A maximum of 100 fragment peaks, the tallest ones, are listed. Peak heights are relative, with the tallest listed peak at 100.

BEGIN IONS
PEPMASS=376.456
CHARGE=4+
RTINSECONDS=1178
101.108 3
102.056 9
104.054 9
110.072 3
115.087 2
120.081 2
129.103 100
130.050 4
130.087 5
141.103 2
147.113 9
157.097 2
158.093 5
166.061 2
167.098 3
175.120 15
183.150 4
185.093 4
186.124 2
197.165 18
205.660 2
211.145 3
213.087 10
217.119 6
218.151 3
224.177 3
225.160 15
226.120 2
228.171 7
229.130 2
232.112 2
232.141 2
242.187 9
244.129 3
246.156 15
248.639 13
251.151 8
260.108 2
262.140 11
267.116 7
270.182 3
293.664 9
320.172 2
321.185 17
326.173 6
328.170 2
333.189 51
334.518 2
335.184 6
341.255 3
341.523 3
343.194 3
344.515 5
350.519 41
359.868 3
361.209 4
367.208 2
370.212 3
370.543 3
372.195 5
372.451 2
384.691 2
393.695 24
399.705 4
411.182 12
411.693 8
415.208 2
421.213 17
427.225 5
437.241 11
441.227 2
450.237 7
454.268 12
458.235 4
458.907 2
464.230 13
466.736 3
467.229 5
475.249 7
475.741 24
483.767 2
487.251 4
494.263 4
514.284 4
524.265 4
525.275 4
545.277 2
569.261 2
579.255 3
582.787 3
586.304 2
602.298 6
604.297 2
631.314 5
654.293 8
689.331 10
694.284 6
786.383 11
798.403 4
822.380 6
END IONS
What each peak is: 175.12 -> y1; 246.16 -> y2; 333.19 -> y3; 167.10 -> y3^2; 464.23 -> y4; 579.26 -> y5; 694.28 -> y6; 822.38 -> y7; 411.69 -> y7^2; 475.74 -> y8^2; 525.28 -> y9^2; 350.52 -> y9^3; 582.79 -> y10^2; 631.31 -> y11^2; 421.21 -> y11^3; 458.91 -> y12^3; 242.19 -> b2; 454.27 -> b4; 158.09 -> y1-17; 229.13 -> y2-17; 466.74 -> y8-18^2; 467.23 -> y8-17^2; 224.18 -> b2-18; 225.16 -> b2-17; 437.24 -> b4-17; 101.11 -> a1; 372.20 -> p-17^4; 326.17 -> internal-LPD; 487.25 -> internal-KKDD; 104.05 -> immonium M
What it could be:
- KLPDVKKDDMSAR, very strong, 99%
Modifications: none | Molecular formula: C63H111N19O21S | Backbone bonds with an ion: 12 of 12 | From protein: LIM and calponin homology domains-containing protein 1 (LIMCH1, Q9UPQ0) | Residues: 241-253 | Taxon: Homo sapiens | Observed mass: 1501.795 Da | Residues whose order the peaks leave open: none

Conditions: Sample from Homo sapiens. The protein sample was treated with trypsin for digestion. Dissociation method: HCD.